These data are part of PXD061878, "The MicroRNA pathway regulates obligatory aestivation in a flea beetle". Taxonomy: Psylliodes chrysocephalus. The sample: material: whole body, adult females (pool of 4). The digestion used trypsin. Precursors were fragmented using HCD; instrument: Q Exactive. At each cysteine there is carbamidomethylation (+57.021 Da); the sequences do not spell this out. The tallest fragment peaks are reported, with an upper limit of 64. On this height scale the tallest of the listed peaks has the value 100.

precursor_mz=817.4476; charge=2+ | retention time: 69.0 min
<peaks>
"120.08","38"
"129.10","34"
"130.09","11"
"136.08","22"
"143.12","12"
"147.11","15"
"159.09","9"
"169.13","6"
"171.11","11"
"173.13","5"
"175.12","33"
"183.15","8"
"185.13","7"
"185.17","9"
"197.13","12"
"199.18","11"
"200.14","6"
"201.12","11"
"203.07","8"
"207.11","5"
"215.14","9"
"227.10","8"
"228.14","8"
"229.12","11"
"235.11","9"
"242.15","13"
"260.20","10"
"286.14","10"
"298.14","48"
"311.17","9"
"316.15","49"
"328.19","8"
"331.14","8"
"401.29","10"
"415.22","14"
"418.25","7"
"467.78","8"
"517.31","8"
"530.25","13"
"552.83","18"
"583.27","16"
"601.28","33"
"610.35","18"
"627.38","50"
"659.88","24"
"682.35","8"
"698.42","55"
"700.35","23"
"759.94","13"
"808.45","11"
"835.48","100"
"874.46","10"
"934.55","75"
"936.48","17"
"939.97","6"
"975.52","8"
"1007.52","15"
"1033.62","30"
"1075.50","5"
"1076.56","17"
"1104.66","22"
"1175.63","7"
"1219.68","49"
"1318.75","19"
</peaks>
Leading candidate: DSIVDAVVHAPELIR [0.99]
Matched intensity: 73%; Backbone bonds with an ion: 12 of 14; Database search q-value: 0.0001; Protein: Importin N-terminal domain-containing protein (PSYICH_LOCUS637, A0A9P0G7Q8); Position in protein: 93-107; Species: Psylliodes chrysocephalus; Observed mass: 1632.881 Da; Order not fixed by the main ion series: P11-E12
Fragment assignments: AV-CO internal = 143.12, AV internal = 171.11, SI-CO internal = 173.13, y1 = 175.12, SI internal = 201.12, b2 = 203.07, PE internal = 227.10, VDA internal = 286.14, b3-H2O = 298.14, b3 = 316.15, IVD internal = 328.19, y3 = 401.29, b4 = 415.22, y7²⁺ = 418.25, y8²⁺ = 467.78, y9²⁺ = 517.31, b5 = 530.25, y10²⁺ = 552.83, b6-H2O = 583.27, b6 = 601.28, y11²⁺ = 610.35, y5 = 627.38, y12²⁺ = 659.88, b7-H2O = 682.35, y6 = 698.42, b7 = 700.35, y14²⁺ = 759.94, precursor-H2O²⁺ = 808.45, y7 = 835.48, y8 = 934.55, b9 = 936.48, b10 = 1007.52, y9 = 1033.62, y10 = 1104.66, y11 = 1219.68, y12 = 1318.75